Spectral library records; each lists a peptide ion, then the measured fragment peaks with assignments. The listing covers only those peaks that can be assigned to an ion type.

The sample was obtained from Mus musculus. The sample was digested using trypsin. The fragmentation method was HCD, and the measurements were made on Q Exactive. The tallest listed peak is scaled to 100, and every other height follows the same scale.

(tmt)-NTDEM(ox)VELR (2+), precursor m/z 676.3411
102.055	5.9 immonium E
112.087	5.4 immonium R-NH3
158.093	21.8 y1-NH3
175.119	57.7 y1
230.170	34.8 intact tag
271.177	13.1 y2-NH3
288.203	100.0 y2
316.218	8.3 a1
344.213	16.5 b1
445.261	5.8 b2
560.288	54.1 b3
599.351	10.3 y5-CH4SO
644.341	84.7 parent-CH4SO^2
661.334	8.9 a4
689.330	23.4 b4
728.394	26.0 y6-CH4SO
772.368	24.5 b5-CH4SO
836.366	3.8 b5
871.436	16.9 b6-CH4SO
944.466	5.4 y8-CH4SO
1000.480	25.1 b7-CH4SO
ID confidence: 99%